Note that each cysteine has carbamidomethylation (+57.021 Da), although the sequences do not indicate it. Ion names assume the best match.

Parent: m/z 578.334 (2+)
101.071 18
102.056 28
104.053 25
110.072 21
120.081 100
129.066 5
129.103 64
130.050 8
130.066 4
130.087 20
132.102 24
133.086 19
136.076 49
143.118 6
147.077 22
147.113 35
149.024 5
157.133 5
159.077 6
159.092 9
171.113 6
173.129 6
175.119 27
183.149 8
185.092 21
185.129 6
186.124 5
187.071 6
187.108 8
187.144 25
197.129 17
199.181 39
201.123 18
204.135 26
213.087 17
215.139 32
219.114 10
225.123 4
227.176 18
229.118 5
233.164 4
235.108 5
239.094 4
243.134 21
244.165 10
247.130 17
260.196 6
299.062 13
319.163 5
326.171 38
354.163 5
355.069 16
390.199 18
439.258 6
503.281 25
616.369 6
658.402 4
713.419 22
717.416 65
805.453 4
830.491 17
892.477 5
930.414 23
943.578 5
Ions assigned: 147.11 = y1; 204.14 = y2; 390.20 = y4; 503.28 = y5; 616.37 = y6; 717.42 = y7; 830.49 = y8; 943.58 = y9; 213.09 = b2; 326.17 = b3; 439.26 = b4; 129.10 = y1-H2O; 130.09 = y1-NH3; 186.12 = y2-H2O; 187.11 = y2-NH3; 185.09 = a2; 102.06 = imm. E
Suggested sequence: DPLITLIGEGK
Certainty: confident
Mods: none
Matched intensity: 36%
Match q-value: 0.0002
Measured neutral mass: 1154.653 Da
Order not fixed by the main ion series: D1-P2, G8-E9

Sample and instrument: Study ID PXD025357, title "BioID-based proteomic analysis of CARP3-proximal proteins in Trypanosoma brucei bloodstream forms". The sample under study is from Trypanosoma brucei. Recorded for this sample: material: cells; time: bloodstream form. Proteolysis: trypsin. MS instrument: Q Exactive. Fragments with a clear isotope pattern were recalculated as singly charged ions.